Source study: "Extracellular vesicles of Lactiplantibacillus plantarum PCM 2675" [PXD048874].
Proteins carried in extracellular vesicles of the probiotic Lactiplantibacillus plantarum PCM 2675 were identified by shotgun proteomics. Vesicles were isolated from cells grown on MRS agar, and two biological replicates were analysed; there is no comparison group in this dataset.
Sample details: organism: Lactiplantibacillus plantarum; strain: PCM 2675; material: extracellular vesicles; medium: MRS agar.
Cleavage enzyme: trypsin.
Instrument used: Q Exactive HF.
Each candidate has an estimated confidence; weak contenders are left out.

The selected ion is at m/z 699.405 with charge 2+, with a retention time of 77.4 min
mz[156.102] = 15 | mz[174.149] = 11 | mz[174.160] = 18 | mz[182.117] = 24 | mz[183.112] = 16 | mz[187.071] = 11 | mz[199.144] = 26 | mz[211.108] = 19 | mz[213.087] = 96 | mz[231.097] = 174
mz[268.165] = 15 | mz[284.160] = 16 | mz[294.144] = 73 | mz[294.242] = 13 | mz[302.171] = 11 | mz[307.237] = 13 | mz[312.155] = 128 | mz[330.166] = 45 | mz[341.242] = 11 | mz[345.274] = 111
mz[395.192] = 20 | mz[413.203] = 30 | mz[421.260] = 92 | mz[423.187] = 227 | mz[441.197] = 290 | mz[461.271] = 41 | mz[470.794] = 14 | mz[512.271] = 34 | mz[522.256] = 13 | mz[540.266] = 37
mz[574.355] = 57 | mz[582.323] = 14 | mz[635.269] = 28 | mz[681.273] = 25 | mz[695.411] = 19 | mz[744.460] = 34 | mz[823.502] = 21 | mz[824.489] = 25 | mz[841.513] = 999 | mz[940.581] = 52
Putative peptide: QVTEVPGIINSLK
Assignment confidence: fairly confident
Modifications: none | Monoisotopic mass: 1396.7926 Da | Matched intensity: 74% | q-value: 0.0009 | Observed mass: 1396.795 Da
Peak labels:
- y4, 461.271
- y5, 574.355
- y7, 744.460
- y8, 841.513
- y8++, 421.260
- y9, 940.581
- y9++, 470.794
- y8-H2O, 823.502
- y8-NH3, 824.489
- b2-NH3, 211.108
- b3-NH3, 312.155
- b4-NH3, 441.197
- b5-NH3, 540.266
- int TE-H2O, 213.087
- int TE, 231.097
- int PGI, 268.165
- int VTE, 330.166
- int PGIINS, 582.323